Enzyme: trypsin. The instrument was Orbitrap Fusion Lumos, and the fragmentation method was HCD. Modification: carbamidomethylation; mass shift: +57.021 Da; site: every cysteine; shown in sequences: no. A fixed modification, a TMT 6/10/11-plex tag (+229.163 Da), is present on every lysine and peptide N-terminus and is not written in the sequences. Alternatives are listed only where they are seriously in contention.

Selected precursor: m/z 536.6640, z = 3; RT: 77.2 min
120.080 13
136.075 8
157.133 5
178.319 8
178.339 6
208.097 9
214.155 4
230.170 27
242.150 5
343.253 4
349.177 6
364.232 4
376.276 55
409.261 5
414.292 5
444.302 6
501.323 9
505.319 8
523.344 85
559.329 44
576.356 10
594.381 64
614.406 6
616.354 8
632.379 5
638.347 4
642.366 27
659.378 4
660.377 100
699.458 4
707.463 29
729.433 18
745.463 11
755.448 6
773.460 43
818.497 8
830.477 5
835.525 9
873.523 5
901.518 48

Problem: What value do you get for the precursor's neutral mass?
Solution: The m/z less the proton mass (1.00728), all multiplied by 3, is 1606.970 Da.

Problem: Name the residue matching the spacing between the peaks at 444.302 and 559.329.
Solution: Gap of 115.027 observed, consistent with residue mass 115.027 for aspartate (D).

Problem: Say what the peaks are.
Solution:
y1 376.276
y2 523.344
y3 594.381
y4 707.463
y5 835.525
b2 444.302
b3 559.329
b4 660.377
b5 773.460
b6 901.518
y5-NH3 818.497
b4-H2O 642.366
b5-H2O 755.448
a4 632.379
a5 745.463
a6 873.523
internal IQ-CO 214.155
internal IQ 242.150
imm(F) 120.080
cleaved tag 230.170

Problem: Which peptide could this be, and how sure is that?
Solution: {"TLDTIQLAFK": "near certain, 99%"}

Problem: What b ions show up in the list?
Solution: b2, b3, b4, b5 and b6.